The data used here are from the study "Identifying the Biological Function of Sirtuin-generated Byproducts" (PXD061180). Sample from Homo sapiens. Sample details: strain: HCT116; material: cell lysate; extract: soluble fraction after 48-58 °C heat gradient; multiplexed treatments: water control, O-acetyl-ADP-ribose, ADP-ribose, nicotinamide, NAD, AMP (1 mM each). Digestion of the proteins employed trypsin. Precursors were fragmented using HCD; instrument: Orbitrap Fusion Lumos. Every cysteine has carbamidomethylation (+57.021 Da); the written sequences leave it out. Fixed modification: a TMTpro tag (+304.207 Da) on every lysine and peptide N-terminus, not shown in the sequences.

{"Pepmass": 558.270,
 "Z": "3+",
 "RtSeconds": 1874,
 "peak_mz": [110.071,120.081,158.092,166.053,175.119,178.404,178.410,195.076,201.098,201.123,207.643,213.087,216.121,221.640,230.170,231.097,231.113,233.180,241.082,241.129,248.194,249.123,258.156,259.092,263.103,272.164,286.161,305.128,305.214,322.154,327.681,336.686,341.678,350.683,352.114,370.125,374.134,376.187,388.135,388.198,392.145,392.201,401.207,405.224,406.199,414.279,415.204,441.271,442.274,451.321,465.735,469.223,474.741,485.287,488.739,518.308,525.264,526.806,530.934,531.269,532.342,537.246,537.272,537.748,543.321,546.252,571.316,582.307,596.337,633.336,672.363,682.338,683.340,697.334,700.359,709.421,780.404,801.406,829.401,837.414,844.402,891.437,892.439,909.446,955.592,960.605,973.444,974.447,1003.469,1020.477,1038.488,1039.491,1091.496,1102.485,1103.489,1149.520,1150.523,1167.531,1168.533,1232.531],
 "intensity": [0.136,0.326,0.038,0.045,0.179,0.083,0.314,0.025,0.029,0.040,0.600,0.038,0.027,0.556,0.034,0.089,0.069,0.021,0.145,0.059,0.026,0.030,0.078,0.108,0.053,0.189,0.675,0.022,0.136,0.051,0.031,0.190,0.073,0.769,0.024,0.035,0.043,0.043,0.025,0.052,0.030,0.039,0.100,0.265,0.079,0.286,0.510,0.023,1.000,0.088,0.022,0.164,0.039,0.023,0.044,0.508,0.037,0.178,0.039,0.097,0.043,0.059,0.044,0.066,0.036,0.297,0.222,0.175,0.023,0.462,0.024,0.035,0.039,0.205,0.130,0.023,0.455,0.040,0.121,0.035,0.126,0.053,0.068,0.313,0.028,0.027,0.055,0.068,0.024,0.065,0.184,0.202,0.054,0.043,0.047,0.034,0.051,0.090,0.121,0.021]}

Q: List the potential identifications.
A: HEEEFDLFM[Oxidation]R - almost certain

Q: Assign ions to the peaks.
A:
  442.274 b_1
  350.683 b_3²⁺
  286.161 b_2²⁺
  221.640 b_1²⁺
  415.204 b_4²⁺
  518.308 y_4-CH4SO
  633.336 y_5-CH4SO
  780.404 y_6-CH4SO
  120.081 imm F
  909.446 y_7-CH4SO
  546.252 b_6²⁺
  414.279 a_1
  405.224 y_3-CH4SO
  571.316 b_2
  697.334 y_5
  1039.491 y_8-CH4SO M+1
  1038.488 y_8-CH4SO
  175.119 y_1
  582.307 y_4
  469.223 y_3
  241.082 internal EE-H2O
  110.071 imm H
  305.214 cleaved tag
  700.359 b_3
  844.402 y_6
  1168.533 y_9-CH4SO M+1
  829.401 b_4
  259.092 internal EE
  1167.531 y_9-CH4SO
  231.097 internal EE-CO
  406.199 b_4-H2O²⁺
  258.156 y_2-CH4SO
  341.678 b_3-H2O²⁺
  537.748 b_6-H2O²⁺ M+1
  537.246 b_6-H2O²⁺
  973.444 y_7
  1091.496 b_6
  263.103 internal FD
  322.154 y_2
  1103.489 y_8 M+1
  488.739 b_5²⁺
  374.134 internal EFD-H2O
  1102.485 y_8
  376.187 internal FDL
  801.406 a_4
  158.092 y_1-NH3
  543.321 a_2
  370.125 internal EEE-H2O
  392.145 internal EFD
  388.135 internal EEE
  672.363 a_3
  305.128 y_2-NH3

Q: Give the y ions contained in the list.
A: y1, y2, y3, y4, y5, y6, y7 and y8.

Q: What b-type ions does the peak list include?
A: b1, b2, b3, b4, b5 and b6.

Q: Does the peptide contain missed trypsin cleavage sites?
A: The peptide contains none.